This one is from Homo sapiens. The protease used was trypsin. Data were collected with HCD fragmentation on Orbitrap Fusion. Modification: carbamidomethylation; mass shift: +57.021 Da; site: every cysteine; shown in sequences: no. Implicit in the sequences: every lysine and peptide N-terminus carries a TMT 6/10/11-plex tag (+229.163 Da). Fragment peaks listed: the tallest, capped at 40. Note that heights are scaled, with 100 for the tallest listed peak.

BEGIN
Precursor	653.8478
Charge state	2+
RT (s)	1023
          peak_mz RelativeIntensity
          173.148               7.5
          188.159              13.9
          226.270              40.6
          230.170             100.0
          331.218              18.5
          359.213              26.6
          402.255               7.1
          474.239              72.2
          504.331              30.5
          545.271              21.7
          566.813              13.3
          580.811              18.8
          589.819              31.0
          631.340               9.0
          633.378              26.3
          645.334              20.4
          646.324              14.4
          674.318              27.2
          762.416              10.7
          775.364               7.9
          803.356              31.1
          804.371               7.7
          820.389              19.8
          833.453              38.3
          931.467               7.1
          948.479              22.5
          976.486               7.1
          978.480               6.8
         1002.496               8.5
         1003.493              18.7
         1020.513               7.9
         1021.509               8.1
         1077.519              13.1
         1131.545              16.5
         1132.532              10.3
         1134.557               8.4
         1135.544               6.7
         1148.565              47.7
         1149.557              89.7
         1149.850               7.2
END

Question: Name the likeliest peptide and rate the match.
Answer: EDAEEKQ
Confidence: confident

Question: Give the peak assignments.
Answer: 230.170 [cleaved tag] | 331.218 [a1] | 359.213 [b1] | 474.239 [b2] | 504.331 [y2] | 545.271 [b3] | 580.811 [b6++] | 633.378 [y3] | 645.334 [p-NH3++] | 646.324 [a4] | 674.318 [b4] | 762.416 [y4] | 775.364 [a5] | 803.356 [b5] | 833.453 [y5] | 931.467 [y6-NH3] | 948.479 [y6]

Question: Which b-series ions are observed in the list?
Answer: b1, b2, b3, b4, b5 and b6.